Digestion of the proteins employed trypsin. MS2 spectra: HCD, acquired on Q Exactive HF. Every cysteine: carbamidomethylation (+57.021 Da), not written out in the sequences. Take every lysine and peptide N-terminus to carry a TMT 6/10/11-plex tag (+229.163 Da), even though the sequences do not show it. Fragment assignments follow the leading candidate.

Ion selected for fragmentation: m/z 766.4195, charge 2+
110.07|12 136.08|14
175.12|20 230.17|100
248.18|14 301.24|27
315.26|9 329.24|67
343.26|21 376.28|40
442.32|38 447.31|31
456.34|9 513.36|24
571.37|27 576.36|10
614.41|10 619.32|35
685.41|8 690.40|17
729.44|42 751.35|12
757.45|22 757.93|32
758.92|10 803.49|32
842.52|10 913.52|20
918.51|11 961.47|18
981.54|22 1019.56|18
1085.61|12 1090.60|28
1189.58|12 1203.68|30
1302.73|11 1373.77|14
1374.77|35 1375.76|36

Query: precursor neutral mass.
The expression (m/z − 1.00728) × 2 evaluates to 1530.824 Da.

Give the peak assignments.
| m/z | ion |
|---|---|
| 230.17 | whole tag |
| 619.32 | y_6 |
| 571.37 | b_3 |
| 343.26 | b_1 |
| 175.12 | y_1 |
| 913.52 | b_6 |
| 961.47 | y_9 |
| 1189.58 | y_11 |
| 456.34 | b_2 |
| 315.26 | a_1 |
| 685.41 | b_4 |

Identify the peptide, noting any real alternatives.
LIDNLDTSAANR, 99%

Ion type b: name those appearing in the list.
b1, b2, b3, b4 and b6.